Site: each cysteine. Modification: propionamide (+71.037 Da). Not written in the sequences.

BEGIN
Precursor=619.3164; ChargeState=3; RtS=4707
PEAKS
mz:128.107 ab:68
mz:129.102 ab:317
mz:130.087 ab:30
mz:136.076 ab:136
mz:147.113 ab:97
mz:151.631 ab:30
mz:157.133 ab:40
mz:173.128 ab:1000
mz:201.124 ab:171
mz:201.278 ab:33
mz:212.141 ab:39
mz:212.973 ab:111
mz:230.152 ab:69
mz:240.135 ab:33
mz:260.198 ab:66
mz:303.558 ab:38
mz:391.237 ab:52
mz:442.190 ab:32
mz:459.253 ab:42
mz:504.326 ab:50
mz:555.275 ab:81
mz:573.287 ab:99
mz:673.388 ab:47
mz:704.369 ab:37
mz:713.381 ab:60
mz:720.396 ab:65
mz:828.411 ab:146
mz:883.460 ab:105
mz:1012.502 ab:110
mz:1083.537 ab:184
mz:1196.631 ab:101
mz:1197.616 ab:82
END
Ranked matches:
1. TVDDTKLAEYTDLMLK (99%)
Modified residues: none
Backbone bonds with an ion: 11 of 15
Order not fixed by the main ion series: T1-V2, T5-K6, T11-D12
Peak annotations:
- y1-H2O, 129.102
- y1-NH3, 130.087
- Y immonium, 136.076
- y1, 147.113
- a2, 173.128
- b2, 201.124
- internal TK-H2O, 212.141
- internal TK, 230.152
- y2, 260.198
- y3, 391.237
- y4, 504.326
- y12²⁺, 713.381
- y6, 720.396
- y14²⁺, 828.411
- y7, 883.460
- y8, 1012.502
- y9, 1083.537
- y10, 1196.631

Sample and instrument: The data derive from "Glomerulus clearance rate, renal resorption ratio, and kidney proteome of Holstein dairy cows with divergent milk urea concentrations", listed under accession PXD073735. Sample origin: Bos taurus. Sample conditions: strain: German Holstein; material: kidney cortex and medulla; medium: total mixed ration, 15% crude protein. Digestion: trypsin. The instrument in this experiment was Q Exactive HF.